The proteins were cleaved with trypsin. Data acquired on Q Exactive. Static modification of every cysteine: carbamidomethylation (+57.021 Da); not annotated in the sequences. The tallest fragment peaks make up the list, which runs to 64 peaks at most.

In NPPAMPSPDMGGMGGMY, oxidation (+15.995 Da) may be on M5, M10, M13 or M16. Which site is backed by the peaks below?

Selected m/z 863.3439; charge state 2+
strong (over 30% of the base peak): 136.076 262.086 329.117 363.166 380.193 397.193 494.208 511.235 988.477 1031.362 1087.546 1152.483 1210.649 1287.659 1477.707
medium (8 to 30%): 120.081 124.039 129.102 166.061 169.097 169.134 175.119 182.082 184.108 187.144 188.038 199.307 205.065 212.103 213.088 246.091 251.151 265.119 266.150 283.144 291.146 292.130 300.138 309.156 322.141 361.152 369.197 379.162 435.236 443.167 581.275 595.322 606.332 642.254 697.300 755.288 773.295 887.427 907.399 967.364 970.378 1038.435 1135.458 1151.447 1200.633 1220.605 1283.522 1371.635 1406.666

The modification is located at M16, i.e. NPPAMPSPDMGGMGGM[Oxidation]Y. The observation of y2 at 329.117 and b13 at 1283.522 is consistent with M16 and inconsistent with M13. For y2 at 329.117, b10 at 1038.435 and b12 at 1152.483, M16 gives a match and placement on M10 gives none. M16 accounts for y2 at 329.117, b5 at 511.235 and b12 at 1152.483, which M5 cannot do.

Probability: 0.99
Ion assignments:
b12 1152.48
b4 380.19
immonium Y 136.08
b4-NH3 363.17
b5-NH3 494.21
b5 511.24
y2 329.12
y10 1031.36
internal GGM[Oxidation] 262.09
internal PPAM 397.19
y2-CH4SO 265.12
b12-NH3 1135.46
a2 184.11
b2 212.10
b3-NH3 292.13
y10-CH4SO 967.36
internal PPA 266.15
b10 1038.44
y12-CH4SO 1151.45
b9 907.40
y8-CH4SO 755.29
y4-CH4SO 379.16
internal PPAMPS 581.28
y3-CH4SO 322.14
b13 1283.52
b3-H2O 291.15
internal PAM 300.14
internal MGG 246.09
b3 309.16
y1 182.08
Another precursor seems to contribute: FYQSLVTYEVAYSR [z=2] - y1 175.12, y5 595.32, y7 887.43, y8 988.48, y9 1087.55, y10 1200.63, y11 1287.66